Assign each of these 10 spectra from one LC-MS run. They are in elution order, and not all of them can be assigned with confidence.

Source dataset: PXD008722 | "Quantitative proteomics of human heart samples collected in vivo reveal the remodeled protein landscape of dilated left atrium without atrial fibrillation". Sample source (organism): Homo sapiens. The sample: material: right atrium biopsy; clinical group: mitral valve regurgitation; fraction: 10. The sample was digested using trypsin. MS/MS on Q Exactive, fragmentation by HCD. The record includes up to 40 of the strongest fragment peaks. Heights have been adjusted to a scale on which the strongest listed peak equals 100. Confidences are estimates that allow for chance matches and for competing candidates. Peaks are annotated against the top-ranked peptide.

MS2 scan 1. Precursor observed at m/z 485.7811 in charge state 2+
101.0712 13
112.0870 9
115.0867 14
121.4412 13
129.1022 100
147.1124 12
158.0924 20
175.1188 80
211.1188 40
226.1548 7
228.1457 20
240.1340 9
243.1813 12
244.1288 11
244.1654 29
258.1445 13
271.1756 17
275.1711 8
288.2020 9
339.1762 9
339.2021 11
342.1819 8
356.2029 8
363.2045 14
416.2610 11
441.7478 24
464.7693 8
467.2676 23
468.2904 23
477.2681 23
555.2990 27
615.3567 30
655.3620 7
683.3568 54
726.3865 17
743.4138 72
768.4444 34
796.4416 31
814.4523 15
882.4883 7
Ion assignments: y1 +R at 175.1188, y2 +I at 288.2020, y3 +Q at 416.2610, y5 +QA at 615.3567, y6 +Q at 743.4138, b2 +AR at 228.1457, b3 +Q at 356.2029, b5 +QA at 555.2990, b6 +Q at 683.3568, b6 2+ at 342.1819, b7 +I at 796.4416, y1-NH3 at 158.0924, y2-NH3 at 271.1756, y6-NH3 at 726.3865, y7-NH3 at 882.4883, y7-NH3 2+ at 441.7478, b2-NH3 at 211.1188, b3-NH3 at 339.1762, a6 at 655.3620, a7 at 768.4444, parent-NH3 2+ at 477.2681, imm(Q) at 101.0712, imm(R-NH3) at 112.0870
Plausible peptides:
1. ARQQAQIR [99%]
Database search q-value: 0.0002; Residues the ladder does not order: A1-R2, Q4-A5

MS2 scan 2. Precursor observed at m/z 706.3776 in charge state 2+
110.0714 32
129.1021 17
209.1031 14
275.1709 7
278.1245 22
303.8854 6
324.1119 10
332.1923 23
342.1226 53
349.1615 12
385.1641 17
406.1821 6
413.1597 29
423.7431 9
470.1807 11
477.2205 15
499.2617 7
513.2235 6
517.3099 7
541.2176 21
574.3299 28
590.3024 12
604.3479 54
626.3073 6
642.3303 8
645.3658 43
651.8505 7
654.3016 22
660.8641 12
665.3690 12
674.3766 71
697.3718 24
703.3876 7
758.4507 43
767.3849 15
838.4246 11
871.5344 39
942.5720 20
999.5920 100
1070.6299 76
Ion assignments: y3 +GAK at 275.1709, y4 +G at 332.1923, y6 +GK at 517.3099, y7 +G at 574.3299, y8 +A at 645.3658, y9 +I at 758.4507, y10 +I at 871.5344, y11 +A at 942.5720, y12 +G at 999.5920, y13 +A at 1070.6299, y14 2+ +H at 604.3479, b3 +M[Oxidation]GH at 342.1226, b4 +A at 413.1597, b5 +G at 470.1807, b6 +A at 541.2176, b7 +I at 654.3016, b8 +I at 767.3849, b9 +A at 838.4246, y1-H2O at 129.1021, b3-CH4SO at 278.1245, b3-H2O at 324.1119, b4-CH4SO at 349.1615, b5-CH4SO at 406.1821, b6-CH4SO at 477.2205, b7-CH4SO at 590.3024, b8-CH4SO at 703.3876, a4 at 385.1641, a6 at 513.2235, a7 at 626.3073, parent-CH4SO 2+ at 674.3766, parent-H2O 2+ at 697.3718, int(HA) at 209.1031, imm(H) at 110.0714
Plausible peptides:
1. M[Oxidation]GHAGAIIAGGKGGAK [99%]
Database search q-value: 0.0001; Residues the ladder does not order: M1-G2, G11-K12, G14-K16

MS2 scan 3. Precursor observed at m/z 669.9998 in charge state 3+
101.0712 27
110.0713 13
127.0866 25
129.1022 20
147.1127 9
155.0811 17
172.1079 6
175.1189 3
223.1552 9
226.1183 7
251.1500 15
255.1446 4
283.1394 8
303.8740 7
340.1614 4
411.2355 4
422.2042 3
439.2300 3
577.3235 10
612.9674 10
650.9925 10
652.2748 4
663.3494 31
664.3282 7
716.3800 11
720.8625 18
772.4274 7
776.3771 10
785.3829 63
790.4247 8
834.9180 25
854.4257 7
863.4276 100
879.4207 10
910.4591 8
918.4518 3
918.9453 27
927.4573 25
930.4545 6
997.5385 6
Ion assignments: y1 +R at 175.1189, y7 at 772.4274, y9 +PQ at 997.5385, y10 2+ +R at 577.3235, y12 2+ +GD at 663.3494, y13 2+ +D at 720.8625, y14 2+ +E at 785.3829, y15 2+ +V at 834.9180, y16 2+ +G at 863.4276, y17 2+ +Q at 927.4573, y18 3+ +P at 650.9925, b2 +GP at 155.0811, b3 +Q at 283.1394, b4 +G at 340.1614, b5 +V at 439.2300, y14-H2O 2+ at 776.3771, y16-H2O 2+ at 854.4257, y17-H2O 2+ at 918.4518, y17-NH3 2+ at 918.9453, b5-NH3 at 422.2042, a2 at 127.0866, a3 at 255.1446, a5 at 411.2355, parent-NH3 3+ at 664.3282, int(PQ) at 226.1183, imm(Q) at 101.0712
Plausible peptides:
1. GPQGVEDGDRPQPSSKTPR [99%]
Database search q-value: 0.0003; Residues the ladder does not order: G8-D9, P11-Q12, P13-P18

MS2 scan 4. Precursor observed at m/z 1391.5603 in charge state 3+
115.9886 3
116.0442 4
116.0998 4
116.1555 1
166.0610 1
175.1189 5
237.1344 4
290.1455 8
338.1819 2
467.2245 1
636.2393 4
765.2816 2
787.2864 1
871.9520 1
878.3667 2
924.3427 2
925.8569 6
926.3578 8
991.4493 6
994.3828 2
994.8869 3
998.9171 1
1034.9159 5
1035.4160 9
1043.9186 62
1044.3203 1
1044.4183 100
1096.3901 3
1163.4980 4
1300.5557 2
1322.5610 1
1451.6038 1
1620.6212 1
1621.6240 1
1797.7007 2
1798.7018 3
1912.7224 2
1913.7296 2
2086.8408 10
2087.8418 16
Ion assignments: none made
Plausible peptides: unassigned

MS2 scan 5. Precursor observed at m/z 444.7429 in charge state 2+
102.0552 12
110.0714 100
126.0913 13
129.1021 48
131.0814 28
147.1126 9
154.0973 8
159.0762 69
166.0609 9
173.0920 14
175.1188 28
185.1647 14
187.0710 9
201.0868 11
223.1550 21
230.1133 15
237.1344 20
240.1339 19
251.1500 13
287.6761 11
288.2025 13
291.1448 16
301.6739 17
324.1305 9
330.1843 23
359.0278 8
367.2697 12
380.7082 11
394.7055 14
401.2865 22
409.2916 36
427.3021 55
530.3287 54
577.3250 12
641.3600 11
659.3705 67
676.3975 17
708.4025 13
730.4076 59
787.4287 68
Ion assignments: y1 +R at 175.1188, y4 +LLE at 530.3287, y5 +E at 659.3705, y6 +Q at 787.4287, b2 +TQ at 230.1133, y5-H2O at 641.3600, imm(E) at 102.0552
Plausible peptides:
1. TQELLER [60%]
2. QTEELIR [15%]
Another sequence also explains some of the peaks.

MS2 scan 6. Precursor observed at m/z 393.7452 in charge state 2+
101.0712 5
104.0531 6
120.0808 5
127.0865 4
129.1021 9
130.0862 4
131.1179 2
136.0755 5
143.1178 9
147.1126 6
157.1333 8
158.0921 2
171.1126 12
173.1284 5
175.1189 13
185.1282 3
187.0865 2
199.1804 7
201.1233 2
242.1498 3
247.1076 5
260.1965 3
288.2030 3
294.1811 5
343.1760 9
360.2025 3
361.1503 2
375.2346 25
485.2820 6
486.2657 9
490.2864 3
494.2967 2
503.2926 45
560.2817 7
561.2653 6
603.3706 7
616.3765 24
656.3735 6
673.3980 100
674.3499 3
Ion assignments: y1 +R at 175.1189, y2 +L at 288.2030, y3 +S at 375.2346, y4 +Q at 503.2926, y5 +L at 616.3765, y6 +G at 673.3980, b2 +LG at 171.1126, y1-NH3 at 158.0921, y4-H2O at 485.2820, y4-NH3 at 486.2657, y6-NH3 at 656.3735, a2 at 143.1178, int(SL-CO) at 173.1284, int(SL) at 201.1233, int(LQ) at 242.1498, imm(Q) at 101.0712
Plausible peptides:
1. LGLQSLR [98%]
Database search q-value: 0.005; Residues the ladder does not order: none

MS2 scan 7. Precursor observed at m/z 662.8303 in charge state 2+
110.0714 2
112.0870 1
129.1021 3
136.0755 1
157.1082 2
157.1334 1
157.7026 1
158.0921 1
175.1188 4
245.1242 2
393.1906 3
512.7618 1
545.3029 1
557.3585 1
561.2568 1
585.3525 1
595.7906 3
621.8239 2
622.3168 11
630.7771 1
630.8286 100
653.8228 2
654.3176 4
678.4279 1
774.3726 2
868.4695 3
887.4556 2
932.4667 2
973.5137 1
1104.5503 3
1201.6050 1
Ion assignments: y1 +R at 175.1188, y3 +MS at 393.1906, b5 at 585.3525, b8 +M[Oxidation]AE at 932.4667, y1-H2O at 157.1082, y1-NH3 at 158.0921, y2-NH3 at 245.1242, y9-CH4SO at 973.5137, y10-CH4SO at 1104.5503, b8-CH4SO at 868.4695, a5 at 557.3585, parent-CH4SO 2+ at 630.8286, parent-H2O 2+ at 653.8228, parent-NH3 2+ at 654.3176, imm(R-NH3) at 112.0870
Plausible peptides:
1. RMALLM[Oxidation]AEMSR [85%]
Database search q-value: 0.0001; Residues the ladder does not order: R1-L5, M6-E8, M9-S10

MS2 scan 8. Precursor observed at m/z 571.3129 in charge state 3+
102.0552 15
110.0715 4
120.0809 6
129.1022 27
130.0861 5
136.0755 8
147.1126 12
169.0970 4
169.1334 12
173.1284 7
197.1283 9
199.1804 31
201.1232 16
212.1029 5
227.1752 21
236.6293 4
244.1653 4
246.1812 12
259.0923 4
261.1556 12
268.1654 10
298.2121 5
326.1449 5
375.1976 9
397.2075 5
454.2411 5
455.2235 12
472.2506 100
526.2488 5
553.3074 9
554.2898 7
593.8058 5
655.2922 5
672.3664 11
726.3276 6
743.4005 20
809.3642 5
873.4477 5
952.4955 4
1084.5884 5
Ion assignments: none made
Plausible peptides: not identified

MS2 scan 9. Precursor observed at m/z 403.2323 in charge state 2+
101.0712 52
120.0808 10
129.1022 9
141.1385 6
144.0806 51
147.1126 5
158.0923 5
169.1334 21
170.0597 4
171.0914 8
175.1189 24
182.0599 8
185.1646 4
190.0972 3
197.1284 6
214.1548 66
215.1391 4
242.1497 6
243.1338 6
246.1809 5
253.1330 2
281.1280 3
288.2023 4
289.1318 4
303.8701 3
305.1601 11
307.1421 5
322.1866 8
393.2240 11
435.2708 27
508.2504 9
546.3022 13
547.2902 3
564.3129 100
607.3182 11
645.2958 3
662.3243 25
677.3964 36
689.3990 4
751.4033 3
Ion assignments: y1 +R at 175.1189, y2 +L at 288.2023, y3 +F at 435.2708, y4 +E at 564.3129, b3 +AAV at 242.1497, y1-NH3 at 158.0923, y4-H2O at 546.3022, y4-NH3 at 547.2902, a3 at 214.1548, imm(F) at 120.0808
Plausible peptides:
1. AAVEFLR [60%]

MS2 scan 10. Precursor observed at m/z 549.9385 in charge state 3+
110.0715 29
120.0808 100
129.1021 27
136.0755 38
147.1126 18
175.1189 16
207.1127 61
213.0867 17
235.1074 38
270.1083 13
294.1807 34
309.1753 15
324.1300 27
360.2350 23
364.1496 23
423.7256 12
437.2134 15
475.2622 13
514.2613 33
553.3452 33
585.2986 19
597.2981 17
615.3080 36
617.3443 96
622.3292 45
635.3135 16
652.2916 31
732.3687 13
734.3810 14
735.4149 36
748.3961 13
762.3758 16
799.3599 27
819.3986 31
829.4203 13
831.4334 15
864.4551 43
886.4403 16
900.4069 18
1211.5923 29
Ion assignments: y1 +K at 147.1126, y2 +F at 294.1807, y5 +NED at 652.2916, y6 +F at 799.3599, y7 +T at 900.4069, y10 +PTL at 1211.5923, b4 at 437.2134, b6 +PT at 635.3135, b7 +L at 748.3961, y1-H2O at 129.1021, y10-H2O 2+ at 597.2981, b8-H2O at 831.4334, int(ADH) at 324.1300, imm(H) at 110.0715, imm(F) at 120.0808
Plausible peptides:
1. IADHPTLTFNEDFK [99%]
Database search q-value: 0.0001; Residues the ladder does not order: I1-H4, P5-T6, N10-D12